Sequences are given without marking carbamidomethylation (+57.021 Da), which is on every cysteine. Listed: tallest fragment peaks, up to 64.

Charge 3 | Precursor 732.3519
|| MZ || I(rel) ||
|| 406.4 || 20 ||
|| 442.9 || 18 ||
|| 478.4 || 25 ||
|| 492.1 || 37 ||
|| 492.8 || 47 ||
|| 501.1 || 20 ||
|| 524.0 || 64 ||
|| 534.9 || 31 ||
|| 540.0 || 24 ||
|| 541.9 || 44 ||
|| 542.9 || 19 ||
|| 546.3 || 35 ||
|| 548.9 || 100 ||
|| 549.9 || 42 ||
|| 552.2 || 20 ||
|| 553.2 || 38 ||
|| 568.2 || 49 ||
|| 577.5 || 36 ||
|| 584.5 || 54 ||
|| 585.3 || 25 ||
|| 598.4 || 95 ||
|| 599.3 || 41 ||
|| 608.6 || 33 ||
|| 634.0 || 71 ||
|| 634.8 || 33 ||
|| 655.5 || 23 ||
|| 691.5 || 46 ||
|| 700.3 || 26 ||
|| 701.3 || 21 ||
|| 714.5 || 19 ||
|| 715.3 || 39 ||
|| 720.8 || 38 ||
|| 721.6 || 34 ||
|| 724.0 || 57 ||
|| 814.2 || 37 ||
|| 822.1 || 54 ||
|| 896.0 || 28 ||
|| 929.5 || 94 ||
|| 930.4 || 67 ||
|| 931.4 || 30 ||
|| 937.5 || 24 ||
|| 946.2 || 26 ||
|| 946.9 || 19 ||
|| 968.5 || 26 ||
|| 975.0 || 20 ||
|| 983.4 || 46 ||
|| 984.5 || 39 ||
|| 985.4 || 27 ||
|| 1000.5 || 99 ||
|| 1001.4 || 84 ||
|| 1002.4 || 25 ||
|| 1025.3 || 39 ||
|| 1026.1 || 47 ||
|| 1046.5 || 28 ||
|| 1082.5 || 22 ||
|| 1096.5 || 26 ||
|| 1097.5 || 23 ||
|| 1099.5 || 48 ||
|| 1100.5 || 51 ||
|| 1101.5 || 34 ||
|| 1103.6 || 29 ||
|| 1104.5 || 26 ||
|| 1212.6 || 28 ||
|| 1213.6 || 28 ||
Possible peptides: {"LM[Oxidation]EGGHNEVIVADNFFTGTK": "firm, 99%"}
Modified residues: oxidation on M2; Share of listed intensity explained: 42%; From protein: UDP-glucuronate decarboxylase (KP509_16G012500, A0A8T2T2D1); Protein positions: 48-67; Taxon: Ceratopteris richardii; Precursor neutral mass: 2194.034 Da
Peaks accounted for:
m/z 548.9: b10++
m/z 1000.5: y9
m/z 598.4: b11++
m/z 929.5: y8
m/z 634.0: b12++
m/z 930.4: y8 M+1
m/z 822.1: b15++
m/z 1099.5: y10
m/z 691.5: b13++
m/z 983.4: b9
m/z 1025.3: b19++
m/z 553.2: y5
m/z 720.8: y13++
m/z 1212.6: y11
m/z 700.3: y6
m/z 1096.5: b10
m/z 946.2: b17++
m/z 540.0: b10-H2O++
m/z 1097.5: b10 M+1
m/z 1082.5: y10-NH3
m/z 406.4: y4
m/z 442.9: b8++

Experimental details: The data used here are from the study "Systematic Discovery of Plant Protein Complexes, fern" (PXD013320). The sample originates from Ceratopteris richardii. Recorded for this sample: run type: fraction series; material: frond extract; extract: native extract, size exclusion chromatography. Peptides were produced with trypsin as the protease. Acquisition was done on Orbitrap Fusion. Fragments were measured at unit resolution, so match them within 0.5 m/z.